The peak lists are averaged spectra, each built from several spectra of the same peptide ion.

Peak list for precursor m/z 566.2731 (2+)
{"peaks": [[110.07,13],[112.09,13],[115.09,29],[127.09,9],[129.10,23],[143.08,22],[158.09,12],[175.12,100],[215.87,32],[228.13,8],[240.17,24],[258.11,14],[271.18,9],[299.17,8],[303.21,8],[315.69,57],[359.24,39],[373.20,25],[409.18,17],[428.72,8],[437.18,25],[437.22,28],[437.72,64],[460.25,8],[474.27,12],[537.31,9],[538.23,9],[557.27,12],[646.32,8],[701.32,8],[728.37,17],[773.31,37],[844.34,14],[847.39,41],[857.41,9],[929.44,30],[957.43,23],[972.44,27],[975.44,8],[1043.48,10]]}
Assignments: 175.12 -> y(1) +R | 359.24 -> y(3) +AL | 474.27 -> y(4) +D | 315.69 -> y(5)^2+ +R | 373.20 -> y(6)^2+ +D | 437.72 -> y(7)^2+ +E | 143.08 -> b(2) +AA | 258.11 -> b(3) +D | 773.31 -> b(7) | 844.34 -> b(8) +A | 957.43 -> b(9) +L | 158.09 -> y(1)-NH3 | 271.18 -> y(2)-NH3 | 728.37 -> y(6)-NH3 | 857.41 -> y(7)-NH3 | 428.72 -> y(7)-H2O^2+ | 972.44 -> y(8)-NH3 | 1043.48 -> y(9)-NH3 | 115.09 -> a(2) | 929.44 -> a(9) | 557.27 -> prec-H2O^2+ | 112.09 -> imm(R-NH3)
Sequence: AADEDRDALR
How sure: 0.99
Elemental formula: C44H74N16O19; Calculated monoisotopic mass: 1130.5316 Da; Taxon: Escherichia coli; Stretches of unproven order: none

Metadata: The sample was prepared from Escherichia coli. Ions fragmented via HCD.